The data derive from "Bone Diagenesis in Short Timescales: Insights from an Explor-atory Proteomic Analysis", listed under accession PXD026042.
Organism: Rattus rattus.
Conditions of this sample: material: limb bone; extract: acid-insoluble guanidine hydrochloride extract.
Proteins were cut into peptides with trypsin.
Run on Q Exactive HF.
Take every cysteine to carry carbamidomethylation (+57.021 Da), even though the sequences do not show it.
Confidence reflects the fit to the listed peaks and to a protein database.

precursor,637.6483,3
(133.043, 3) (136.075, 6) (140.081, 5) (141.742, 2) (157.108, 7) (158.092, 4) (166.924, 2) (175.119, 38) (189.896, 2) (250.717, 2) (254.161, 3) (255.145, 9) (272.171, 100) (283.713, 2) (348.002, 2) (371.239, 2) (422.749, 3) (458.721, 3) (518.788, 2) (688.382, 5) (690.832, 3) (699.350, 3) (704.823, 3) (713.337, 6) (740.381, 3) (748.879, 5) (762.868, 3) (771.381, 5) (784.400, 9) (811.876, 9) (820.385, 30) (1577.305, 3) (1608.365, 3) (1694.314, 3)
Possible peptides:
1) RTLGPYRGYCSNVDPR, 90%
Elemental formula: C81H127N27O25S
Mass error: +0.7 ppm
Share of listed intensity explained: 78%
Bonds covered: 6 of 15
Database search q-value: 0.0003
Protein: Eosinophil peroxidase (Epx, D3ZSY4)
Observed mass: 1909.923 Da
Order not fixed by the main ion series: R1-L3, G4-Y6, R7-N12
Annotation: imm(C(cam)) (133.04); imm(Y) (136.08); y1-18 (157.11); y1-17 (158.09); y1 (175.12); y2-18 (254.16); y2-17 (255.15); y2 (272.17); b3 (371.24); b6 (688.38); b12-17^2 (704.82); b12^2 (713.34); b13^2 (762.87); b14-17^2 (811.88); b14^2 (820.39)